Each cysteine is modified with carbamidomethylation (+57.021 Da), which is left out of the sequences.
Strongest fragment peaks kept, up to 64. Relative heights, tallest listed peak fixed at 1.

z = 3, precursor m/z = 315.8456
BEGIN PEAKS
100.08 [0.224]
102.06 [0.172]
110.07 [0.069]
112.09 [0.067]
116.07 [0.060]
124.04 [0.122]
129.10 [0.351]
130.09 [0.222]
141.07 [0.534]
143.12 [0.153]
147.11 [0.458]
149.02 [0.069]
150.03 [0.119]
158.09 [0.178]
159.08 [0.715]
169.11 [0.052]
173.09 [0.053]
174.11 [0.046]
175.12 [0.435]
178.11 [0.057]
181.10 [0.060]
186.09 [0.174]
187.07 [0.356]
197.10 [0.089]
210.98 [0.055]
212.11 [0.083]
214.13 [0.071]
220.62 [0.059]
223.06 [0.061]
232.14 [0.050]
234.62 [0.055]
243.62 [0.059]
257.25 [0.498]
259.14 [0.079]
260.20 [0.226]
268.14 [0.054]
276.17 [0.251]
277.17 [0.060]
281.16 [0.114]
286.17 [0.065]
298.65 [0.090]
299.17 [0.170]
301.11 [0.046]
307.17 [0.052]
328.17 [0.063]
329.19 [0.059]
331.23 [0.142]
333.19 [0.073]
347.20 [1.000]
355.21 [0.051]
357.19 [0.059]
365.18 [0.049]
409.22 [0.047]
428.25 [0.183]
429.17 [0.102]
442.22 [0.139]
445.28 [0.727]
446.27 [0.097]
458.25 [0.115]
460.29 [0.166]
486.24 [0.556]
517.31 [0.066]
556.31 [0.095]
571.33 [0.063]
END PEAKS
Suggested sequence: GRNTGIATR [confident]
Precursor mass error: -0.2 ppm | Explained intensity: 31% | Backbone bonds with an ion: 7 of 8 | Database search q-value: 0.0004 | Source protein: Large ribosomal subunit protein uL16 (rplP, Q2SU34) | Location: 15-23 | Taxon: Burkholderia thailandensis | Measured neutral mass: 944.515 Da
Ion assignments:
BEGIN PEAKS
100.08 [0.224] ?
102.06 [0.172] ?
110.07 [0.069] ?
112.09 [0.067] immonium R-NH3
116.07 [0.060] ?
124.04 [0.122] ?
129.10 [0.351] ?
130.09 [0.222] ?
141.07 [0.534] ?
143.12 [0.153] ?
147.11 [0.458] ?
149.02 [0.069] ?
150.03 [0.119] ?
158.09 [0.178] y1-NH3
159.08 [0.715] ?
169.11 [0.052] ?
173.09 [0.053] ?
174.11 [0.046] y3++
175.12 [0.435] y1
178.11 [0.057] ?
181.10 [0.060] ?
186.09 [0.174] ?
187.07 [0.356] ?
197.10 [0.089] b2-NH3
210.98 [0.055] ?
212.11 [0.083] ?
214.13 [0.071] b2
220.62 [0.059] ?
223.06 [0.061] ?
232.14 [0.050] ?
234.62 [0.055] b5-H2O++
243.62 [0.059] b5++
257.25 [0.498] ?
259.14 [0.079] y2-NH3
260.20 [0.226] ?
268.14 [0.054] ?
276.17 [0.251] y2
277.17 [0.060] ?
281.16 [0.114] ?
286.17 [0.065] ?
298.65 [0.090] ?
299.17 [0.170] ?
301.11 [0.046] ?
307.17 [0.052] ?
328.17 [0.063] b3
329.19 [0.059] y3-H2O
331.23 [0.142] ?
333.19 [0.073] ?
347.20 [1.000] y3
355.21 [0.051] ?
357.19 [0.059] ?
365.18 [0.049] ?
409.22 [0.047] ?
428.25 [0.183] ?
429.17 [0.102] ?
442.22 [0.139] ?
445.28 [0.727] ?
446.27 [0.097] ?
458.25 [0.115] a5
460.29 [0.166] y4
486.24 [0.556] b5
517.31 [0.066] y5
556.31 [0.095] ?
571.33 [0.063] ?
END PEAKS

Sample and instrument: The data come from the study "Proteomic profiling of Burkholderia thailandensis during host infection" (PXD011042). Organisms in this study: Homo sapiens and Burkholderia thailandensis. Conditions of this sample: extract: total lysate (input); fraction: gel band 10. The protein sample was treated with trypsin for digestion. The measurements were made on Q Exactive.